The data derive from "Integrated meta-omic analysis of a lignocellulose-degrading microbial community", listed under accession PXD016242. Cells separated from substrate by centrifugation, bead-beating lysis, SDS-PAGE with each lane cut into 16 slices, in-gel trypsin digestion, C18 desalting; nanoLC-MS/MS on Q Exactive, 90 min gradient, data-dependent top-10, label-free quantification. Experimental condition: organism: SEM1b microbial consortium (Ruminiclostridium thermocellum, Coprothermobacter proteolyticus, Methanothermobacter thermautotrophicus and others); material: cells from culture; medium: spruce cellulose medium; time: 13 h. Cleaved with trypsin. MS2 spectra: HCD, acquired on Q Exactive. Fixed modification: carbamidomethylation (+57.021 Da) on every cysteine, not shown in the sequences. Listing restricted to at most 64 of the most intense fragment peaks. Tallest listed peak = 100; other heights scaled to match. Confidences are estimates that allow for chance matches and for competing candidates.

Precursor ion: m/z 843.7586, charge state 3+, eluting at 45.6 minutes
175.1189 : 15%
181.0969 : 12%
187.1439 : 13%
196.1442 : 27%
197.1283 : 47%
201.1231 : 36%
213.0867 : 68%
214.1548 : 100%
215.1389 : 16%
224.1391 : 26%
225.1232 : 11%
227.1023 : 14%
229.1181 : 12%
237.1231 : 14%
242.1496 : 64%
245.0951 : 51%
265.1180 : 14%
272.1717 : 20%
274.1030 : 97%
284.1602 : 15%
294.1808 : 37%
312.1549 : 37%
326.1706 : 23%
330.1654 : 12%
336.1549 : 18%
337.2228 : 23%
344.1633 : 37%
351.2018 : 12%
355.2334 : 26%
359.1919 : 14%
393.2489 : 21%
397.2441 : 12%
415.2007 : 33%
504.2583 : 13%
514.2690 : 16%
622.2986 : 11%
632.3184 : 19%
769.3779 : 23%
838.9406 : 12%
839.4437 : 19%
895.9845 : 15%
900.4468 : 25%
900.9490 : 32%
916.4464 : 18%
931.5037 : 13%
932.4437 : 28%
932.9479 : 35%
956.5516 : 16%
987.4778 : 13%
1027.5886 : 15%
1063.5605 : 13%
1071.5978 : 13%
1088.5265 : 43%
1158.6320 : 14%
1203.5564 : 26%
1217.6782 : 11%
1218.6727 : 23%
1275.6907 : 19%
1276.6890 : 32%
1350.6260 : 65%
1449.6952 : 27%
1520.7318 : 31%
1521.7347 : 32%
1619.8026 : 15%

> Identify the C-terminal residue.
Arginine, R.

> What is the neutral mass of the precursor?
2528.254 Da, from (m/z − 1.00728) × 3.

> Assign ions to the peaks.
- y1, 175.1189
- a2, 214.1548
- b2-H2O, 224.1391
- b2-NH3, 225.1232
- b2, 242.1496
- y2, 272.1717
- int(PDV), 312.1549
- int(LPD), 326.1706
- b3-H2O, 337.2228
- int(VPM[Oxidation]), 344.1633
- b3, 355.2334
- int(PM[Oxidation]VA), 415.2007
- y4, 504.2583
- int(PM[Oxidation]VAV), 514.2690
- y5, 632.3184
- y6, 769.3779
- y16-CH4SO++, 900.4468
- y16-CH4SO++ 13C, 900.9490
- y7, 916.4464
- y16++, 932.4437
- y16++ 13C, 932.9479
- y8, 987.4778
- y9, 1088.5265
- y10, 1203.5564
- y11, 1350.6260
- y12, 1449.6952
- y13, 1520.7318
- y13 13C, 1521.7347
- y14, 1619.8026

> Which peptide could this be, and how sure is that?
{"QILPDVPM[Oxidation]VAVFDTAFHQTMPR": "99%"}

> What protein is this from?
Acetate kinase (ackA, O52594, Acetivibrio thermocellus), residues 136 to 157.